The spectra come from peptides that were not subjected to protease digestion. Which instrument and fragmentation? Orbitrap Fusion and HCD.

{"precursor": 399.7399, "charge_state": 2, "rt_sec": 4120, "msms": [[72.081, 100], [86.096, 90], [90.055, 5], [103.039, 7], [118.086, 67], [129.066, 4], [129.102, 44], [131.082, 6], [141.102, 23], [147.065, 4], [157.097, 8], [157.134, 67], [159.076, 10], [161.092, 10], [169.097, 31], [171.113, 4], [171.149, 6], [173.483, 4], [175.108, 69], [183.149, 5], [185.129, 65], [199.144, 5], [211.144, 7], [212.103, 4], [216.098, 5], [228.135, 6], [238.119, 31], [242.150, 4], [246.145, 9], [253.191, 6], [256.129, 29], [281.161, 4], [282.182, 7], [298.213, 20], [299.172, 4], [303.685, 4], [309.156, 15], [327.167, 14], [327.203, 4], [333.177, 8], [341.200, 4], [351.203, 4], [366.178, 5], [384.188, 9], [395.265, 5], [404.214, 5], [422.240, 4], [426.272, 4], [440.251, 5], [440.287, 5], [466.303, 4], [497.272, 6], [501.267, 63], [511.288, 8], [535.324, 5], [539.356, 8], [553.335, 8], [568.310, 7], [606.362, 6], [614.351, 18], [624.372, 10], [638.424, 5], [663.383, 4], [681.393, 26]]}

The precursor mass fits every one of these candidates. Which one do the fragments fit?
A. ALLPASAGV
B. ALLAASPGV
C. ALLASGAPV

Choice A, ALLPASAGV. Matched b and y fragment ions: 14 for A, 9 for B and 6 for C.

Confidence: secure, 99%
Identified fragments:
ion	m/z
Imm-V	72.081
Imm-L/I	86.096
y1	118.086
internal AG	129.066
internal AS-CO	131.082
internal PA-CO	141.102
y2-H2O	157.097
a2	157.134
internal AS	159.076
internal PA	169.097
y2	175.108
internal LP-CO	183.149
b2	185.129
internal LP	211.144
internal SAG	216.098
y3-H2O	228.135
internal PAS-H2O	238.119
y3	246.145
internal PAS	256.129
internal LPA	282.182
b3	298.213
internal PASA	327.167
y4	333.177
internal PASAG	384.188
b4	395.265
y5	404.214
b5	466.303
y6	501.267
b6-H2O	535.324
b6	553.335
b7-H2O	606.362
y7	614.351
b7	624.372
b8-H2O	663.383
b8	681.393